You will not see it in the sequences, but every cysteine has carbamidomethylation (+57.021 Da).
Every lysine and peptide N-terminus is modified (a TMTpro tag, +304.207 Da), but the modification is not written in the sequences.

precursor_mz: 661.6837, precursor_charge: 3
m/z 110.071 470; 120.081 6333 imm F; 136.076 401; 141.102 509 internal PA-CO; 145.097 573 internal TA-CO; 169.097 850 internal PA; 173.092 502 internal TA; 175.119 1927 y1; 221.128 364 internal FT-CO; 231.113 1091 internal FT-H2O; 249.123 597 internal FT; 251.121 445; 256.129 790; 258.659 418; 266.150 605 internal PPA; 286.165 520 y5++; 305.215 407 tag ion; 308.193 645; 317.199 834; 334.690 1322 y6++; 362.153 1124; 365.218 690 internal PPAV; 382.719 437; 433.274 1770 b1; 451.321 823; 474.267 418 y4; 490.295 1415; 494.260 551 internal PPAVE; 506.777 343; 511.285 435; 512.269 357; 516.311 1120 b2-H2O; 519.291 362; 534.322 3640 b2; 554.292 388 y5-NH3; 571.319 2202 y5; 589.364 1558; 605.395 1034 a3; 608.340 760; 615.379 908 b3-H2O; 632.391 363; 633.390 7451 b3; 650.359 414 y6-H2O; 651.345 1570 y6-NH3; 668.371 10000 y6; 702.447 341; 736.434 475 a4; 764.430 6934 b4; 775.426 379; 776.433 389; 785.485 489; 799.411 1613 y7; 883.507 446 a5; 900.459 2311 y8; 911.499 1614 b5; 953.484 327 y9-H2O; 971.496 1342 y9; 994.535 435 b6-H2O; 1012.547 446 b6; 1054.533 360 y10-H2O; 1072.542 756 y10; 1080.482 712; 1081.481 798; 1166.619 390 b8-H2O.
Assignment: QTVMFTATMPPAVER
How sure: 0.99
Mods: only the fixed ones; Molecular formula: C81[13C]7H144N20[15N]2O25S2; Calculated monoisotopic mass: 1982.0290 Da; Share of listed intensity explained: 81%; Bonds covered: 12 of 14; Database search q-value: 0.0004; Taxon: Homo sapiens

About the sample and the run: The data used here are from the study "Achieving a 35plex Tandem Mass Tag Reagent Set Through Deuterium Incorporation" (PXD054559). Organism of origin: Homo sapiens. Proteolysis was carried out with trypsin. Fragmentation was carried out by HCD.